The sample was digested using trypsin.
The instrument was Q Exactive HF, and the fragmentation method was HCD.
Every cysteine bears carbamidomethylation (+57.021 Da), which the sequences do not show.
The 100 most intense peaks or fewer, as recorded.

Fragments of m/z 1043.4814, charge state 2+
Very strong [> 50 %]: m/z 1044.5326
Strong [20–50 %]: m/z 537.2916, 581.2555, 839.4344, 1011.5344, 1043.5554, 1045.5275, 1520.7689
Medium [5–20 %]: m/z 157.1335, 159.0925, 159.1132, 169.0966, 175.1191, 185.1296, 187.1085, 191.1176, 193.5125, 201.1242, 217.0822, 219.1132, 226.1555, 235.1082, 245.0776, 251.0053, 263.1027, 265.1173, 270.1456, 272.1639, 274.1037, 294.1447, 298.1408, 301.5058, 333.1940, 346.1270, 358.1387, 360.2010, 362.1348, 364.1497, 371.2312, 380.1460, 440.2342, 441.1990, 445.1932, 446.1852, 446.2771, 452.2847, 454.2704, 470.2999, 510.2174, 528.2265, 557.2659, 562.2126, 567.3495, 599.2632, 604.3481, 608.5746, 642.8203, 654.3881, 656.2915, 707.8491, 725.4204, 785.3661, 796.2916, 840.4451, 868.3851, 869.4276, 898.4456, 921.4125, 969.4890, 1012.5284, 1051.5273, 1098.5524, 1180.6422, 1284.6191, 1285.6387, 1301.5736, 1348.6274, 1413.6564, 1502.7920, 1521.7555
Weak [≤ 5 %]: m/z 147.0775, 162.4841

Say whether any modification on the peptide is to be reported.
No modification to report.

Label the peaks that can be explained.
147.08 is y_2, 294.14 is y_3, 510.22 is y_5, 1301.57 is y_12, 187.11 is b_2, 445.19 is b_4, 785.37 is b_7, 898.45 is b_8, 1011.53 is b_9, 1098.55 is b_10, 1284.62 is b_12, 642.82 is b_12++, 1413.66 is b_13, 169.10 is b_2-H2O, 298.14 is b_3-H2O, 159.11 is a_2, 274.10 is internal SAD, 362.13 is internal YTD-H2O, 364.15 is internal TDF, 380.15 is internal YTD, 470.30 is internal KDLL, 567.35 is internal PKDLL

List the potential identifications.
{"VSEEPKDLLSADEYTDFAG": 0.99}

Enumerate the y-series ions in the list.
y2, y3, y5 and y12.